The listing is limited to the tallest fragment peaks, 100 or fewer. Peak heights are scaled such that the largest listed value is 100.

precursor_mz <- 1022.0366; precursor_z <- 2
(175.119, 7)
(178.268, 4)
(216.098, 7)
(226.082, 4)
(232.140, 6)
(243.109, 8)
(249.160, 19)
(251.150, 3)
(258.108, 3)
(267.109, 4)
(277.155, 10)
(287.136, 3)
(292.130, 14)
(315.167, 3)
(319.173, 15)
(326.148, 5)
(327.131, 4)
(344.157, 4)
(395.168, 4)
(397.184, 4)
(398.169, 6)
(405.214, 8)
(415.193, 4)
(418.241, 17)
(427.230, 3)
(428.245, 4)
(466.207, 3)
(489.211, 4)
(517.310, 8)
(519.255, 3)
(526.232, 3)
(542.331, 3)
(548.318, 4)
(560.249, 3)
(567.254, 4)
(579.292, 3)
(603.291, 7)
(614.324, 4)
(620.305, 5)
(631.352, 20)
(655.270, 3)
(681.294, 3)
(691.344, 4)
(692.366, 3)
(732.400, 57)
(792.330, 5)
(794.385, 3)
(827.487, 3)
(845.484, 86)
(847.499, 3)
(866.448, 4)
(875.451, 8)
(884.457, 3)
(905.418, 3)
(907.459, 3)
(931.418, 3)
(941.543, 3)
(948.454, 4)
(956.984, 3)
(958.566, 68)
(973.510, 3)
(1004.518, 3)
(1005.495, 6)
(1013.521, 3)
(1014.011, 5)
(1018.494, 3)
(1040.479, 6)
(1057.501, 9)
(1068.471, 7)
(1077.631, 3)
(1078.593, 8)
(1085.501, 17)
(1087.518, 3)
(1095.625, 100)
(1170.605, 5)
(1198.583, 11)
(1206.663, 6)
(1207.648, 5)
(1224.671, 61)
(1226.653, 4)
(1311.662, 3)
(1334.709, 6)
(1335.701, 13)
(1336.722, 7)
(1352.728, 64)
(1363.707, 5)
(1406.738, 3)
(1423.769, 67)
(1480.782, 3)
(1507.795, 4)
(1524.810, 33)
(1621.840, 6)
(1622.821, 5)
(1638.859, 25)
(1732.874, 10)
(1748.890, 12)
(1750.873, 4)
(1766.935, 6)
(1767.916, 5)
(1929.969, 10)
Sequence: IYQNTAQEHIITNVVSGR, near certain
Chemical formula: C88H143N27O29 | Monoisotopic mass: 2042.0545 Da | Intensity explained: 83% | From protein: Galactose mutarotase (g.3643, A0A1B6GSJ5) | Position in protein: 178-195 | Measured neutral mass: 2042.059 Da | Residues the ladder does not order: none
Ions assigned: y10 at 1095.625, y8 at 845.484, y9 at 958.566, y13 at 1423.769, y12 at 1352.728, y11 at 1224.671, y7 at 732.400, y14 at 1524.810, y15 at 1638.859, y6 at 631.352, a2 at 249.160, b9 at 1085.501, y4 at 418.241, y3 at 319.173, int(YQ) at 292.130, y12-NH3 at 1335.701, y16-H2O at 1748.890, b10 at 1198.583, y17 at 1929.969, b2 at 277.155, a9 at 1057.501, y10-NH3 at 1078.593, int(QN) at 243.109, y16-NH3(2+) at 875.451, b3 at 405.214, y5 at 517.310, b9-NH3 at 1068.471, y1 at 175.119, int(NT) at 216.098, y2 at 232.140, y11-H2O at 1206.663, y12-H2O at 1334.709, y15-NH3 at 1621.840, int(QNT-H2O) at 326.148, b5 at 620.305, y11-NH3 at 1207.648, int(QNT) at 344.157, y14-NH3 at 1507.795, int(QNTA) at 415.193, b6 at 691.344, y10(2+) at 548.318, y6-NH3 at 614.324, int(EH) at 267.109, int(QEH) at 395.168, int(AQEH) at 466.207, b11 at 1311.662, b4 at 519.255, y13-NH3 at 1406.738, int(HI) at 251.150, int(TNV) at 315.167, y9-NH3 at 941.543, int(QE) at 258.108, prec-NH3(2+) at 1013.521, int(NTA) at 287.136, y17-NH3(2+) at 956.984, b8-NH3 at 931.418

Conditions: The sample: organism: Cuerna striata; material: spermatostyles (pooled from several males); extract: SDS-PAGE gel slice, in-gel tryptic digest; fraction: gel slice 3. Digestion protease: trypsin. Instrument = Orbitrap Fusion Lumos.